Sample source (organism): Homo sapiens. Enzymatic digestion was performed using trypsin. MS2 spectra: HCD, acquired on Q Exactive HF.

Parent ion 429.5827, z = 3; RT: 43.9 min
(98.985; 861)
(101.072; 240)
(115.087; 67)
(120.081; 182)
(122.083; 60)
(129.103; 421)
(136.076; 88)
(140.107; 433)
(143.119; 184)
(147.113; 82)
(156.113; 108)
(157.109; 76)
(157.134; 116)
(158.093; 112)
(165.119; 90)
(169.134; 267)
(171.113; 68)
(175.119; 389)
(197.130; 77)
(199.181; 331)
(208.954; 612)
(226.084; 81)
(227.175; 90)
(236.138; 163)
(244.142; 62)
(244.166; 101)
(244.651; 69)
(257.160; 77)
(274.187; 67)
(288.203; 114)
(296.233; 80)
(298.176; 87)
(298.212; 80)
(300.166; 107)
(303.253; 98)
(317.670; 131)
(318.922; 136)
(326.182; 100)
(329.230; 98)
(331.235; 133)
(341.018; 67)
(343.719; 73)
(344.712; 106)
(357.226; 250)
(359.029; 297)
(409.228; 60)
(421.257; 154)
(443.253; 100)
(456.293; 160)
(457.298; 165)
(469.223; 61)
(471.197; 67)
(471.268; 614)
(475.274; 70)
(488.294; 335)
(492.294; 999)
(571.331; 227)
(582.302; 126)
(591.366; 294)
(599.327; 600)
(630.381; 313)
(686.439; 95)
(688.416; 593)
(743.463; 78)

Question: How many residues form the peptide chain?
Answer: Residues: 11.

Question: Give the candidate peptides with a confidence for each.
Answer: RSINQPVAFVR
Conf.: 0.99

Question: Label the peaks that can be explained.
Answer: 101.07 Q immonium; 120.08 F immonium; 143.12 int VA-28; 157.11 y1-18; 158.09 y1-17; 169.13 int PV-28; 171.11 int VA; 175.12 y1; 197.13 int PV; 236.14 b4^2; 244.14 b2; 257.16 y2-17; 274.19 y2; 300.17 b5^2; 329.23 a3; 344.71 y6^2; 357.23 b3; 421.26 y3; 471.27 b4; 492.29 y4; 571.33 a5; 582.30 b5-17; 591.37 y5; 599.33 b5; 688.42 y6

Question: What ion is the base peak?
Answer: That peak, m/z 492.294, is y4: the last 4 residues (AFVR), charge 1+.